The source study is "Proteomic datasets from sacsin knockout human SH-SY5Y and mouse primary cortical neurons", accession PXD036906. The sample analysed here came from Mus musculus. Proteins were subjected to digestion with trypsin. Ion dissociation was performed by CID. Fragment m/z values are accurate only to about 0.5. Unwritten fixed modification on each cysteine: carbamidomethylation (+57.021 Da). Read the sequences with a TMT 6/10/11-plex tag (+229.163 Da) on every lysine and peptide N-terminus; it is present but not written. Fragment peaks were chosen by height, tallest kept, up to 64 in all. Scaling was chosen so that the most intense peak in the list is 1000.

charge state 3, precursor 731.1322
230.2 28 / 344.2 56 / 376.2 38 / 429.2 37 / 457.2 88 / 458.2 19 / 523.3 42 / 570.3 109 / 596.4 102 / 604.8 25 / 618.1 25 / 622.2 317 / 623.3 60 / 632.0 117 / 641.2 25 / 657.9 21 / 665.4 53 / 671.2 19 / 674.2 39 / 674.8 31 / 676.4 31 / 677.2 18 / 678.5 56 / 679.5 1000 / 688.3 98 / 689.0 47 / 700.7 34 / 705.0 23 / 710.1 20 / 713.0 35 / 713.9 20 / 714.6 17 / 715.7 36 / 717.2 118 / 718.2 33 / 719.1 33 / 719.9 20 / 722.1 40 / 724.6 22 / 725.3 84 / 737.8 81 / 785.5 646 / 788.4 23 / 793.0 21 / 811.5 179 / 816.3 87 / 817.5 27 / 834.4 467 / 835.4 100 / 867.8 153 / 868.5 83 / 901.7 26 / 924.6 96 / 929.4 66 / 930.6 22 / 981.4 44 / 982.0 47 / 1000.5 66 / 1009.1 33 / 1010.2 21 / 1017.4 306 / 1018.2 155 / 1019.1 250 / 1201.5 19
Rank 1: NILFVIAKPDVFK - almost certain, 99%
Modified residues: only the fixed ones
Formula: C98[13C]12H178N19[15N]3O23
Theoretical neutral mass: 2190.3749 Da
Error: -0.1 ppm
Intensity explained: 70%
Neutral mass: 2190.375 Da
Peaks accounted for:
m/z 376.2: y1
m/z 523.3: y2
m/z 622.2: y3
m/z 834.4: y5
m/z 596.4: y6++
m/z 632.0: y7++
m/z 688.3: y8++
m/z 737.8: y9++
m/z 811.5: y10++
m/z 867.8: y11++
m/z 924.6: y12++
m/z 344.2: b1
m/z 457.2: b2
m/z 570.3: b3
m/z 717.2: b4
m/z 816.3: b5
m/z 929.4: b6
m/z 1000.5: b7
m/z 679.5: b8++
m/z 785.5: b10++
m/z 429.2: a2
m/z 725.3: prec-H2O+++
m/z 458.2: b2 isotope
m/z 623.3: y3 isotope
m/z 718.2: b4 isotope
m/z 835.4: y5 isotope